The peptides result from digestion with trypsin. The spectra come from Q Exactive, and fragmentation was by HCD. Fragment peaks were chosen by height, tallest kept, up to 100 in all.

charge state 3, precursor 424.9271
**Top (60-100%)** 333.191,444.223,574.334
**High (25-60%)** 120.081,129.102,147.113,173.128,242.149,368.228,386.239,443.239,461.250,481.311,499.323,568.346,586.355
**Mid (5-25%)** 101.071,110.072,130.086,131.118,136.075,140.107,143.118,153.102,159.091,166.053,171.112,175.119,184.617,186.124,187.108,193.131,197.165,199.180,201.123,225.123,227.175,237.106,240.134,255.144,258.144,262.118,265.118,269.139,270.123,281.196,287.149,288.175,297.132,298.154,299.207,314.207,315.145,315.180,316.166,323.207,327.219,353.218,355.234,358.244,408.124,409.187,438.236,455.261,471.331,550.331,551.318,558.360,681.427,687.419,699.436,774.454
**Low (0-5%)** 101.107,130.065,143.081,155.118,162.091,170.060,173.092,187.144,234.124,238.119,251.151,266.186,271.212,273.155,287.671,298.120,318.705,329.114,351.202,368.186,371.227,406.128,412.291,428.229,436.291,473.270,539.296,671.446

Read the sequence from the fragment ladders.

A precursor at m/z 424.9271 with charge 3+ means a neutral mass of 1271.759 Da.

The y series goes from the C-terminus, and its starting value is water plus a proton (19.018):
y1 147.113: +128.095 = K
y2 333.191: +186.078 = W
y3 461.250: +128.059 = Q
y4 574.334: +113.084 = L/I
y5 687.419: +113.085 = L/I
y6 774.454: +87.035 = S
MH+ exceeds the last y ion by 498.31, corresponding to an unresolved gap

From a start of one proton (1.007), the b ions read from the N-terminal end:
b2 186.124: +185.117 = a gap that may be G + K (this step gives no order)
b3 299.207: +113.083 = L/I
b4 386.239: +87.032 = S
b5 499.323: +113.084 = L/I
b6 586.355: +87.032 = S
b7 699.436: +113.081 = L/I

Reading, N- to C-terminus: (185.117 Da)LSLSLLQWK (unresolved stretches are given as masses). L stands for leucine or isoleucine, which have the same mass.

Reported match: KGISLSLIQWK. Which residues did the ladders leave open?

Gap 185.117 -> KG (185.116)
The peptide's calculated mass is 1271.760 Da.

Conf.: 99%
Fragment annotation: {"147.113": "y1", "333.191": "y2", "461.250": "y3", "574.334": "y4", "287.671": "y4(2+)", "687.419": "y5", "774.454": "y6", "186.124": "b2", "299.207": "b3", "386.239": "b4", "499.323": "b5", "586.355": "b6", "699.436": "b7", "129.102": "y1-H2O", "130.086": "y1-NH3", "315.180": "y2-H2O", "316.166": "y2-NH3", "443.239": "y3-H2O", "444.223": "y3-NH3", "281.196": "b3-H2O", "368.228": "b4-H2O", "184.617": "b4-H2O(2+)", "481.311": "b5-H2O", "568.346": "b6-H2O", "681.427": "b7-H2O", "101.107": "a1", "271.212": "a3", "358.244": "a4", "471.331": "a5", "558.360": "a6", "671.446": "a7", "143.118": "int GI-CO", "171.112": "int GI", "173.128": "int IS-CO", "199.180": "int LI-CO", "201.123": "int IS", "227.175": "int LI", "240.134": "int GIS-H2O", "242.149": "int IQ", "258.144": "int GIS", "287.149": "int QW-CO", "314.207": "int ISL", "315.145": "int QW", "355.234": "int LIQ", "371.227": "int GISL", "428.229": "int IQW", "101.071": "imm Q", "159.091": "imm W"}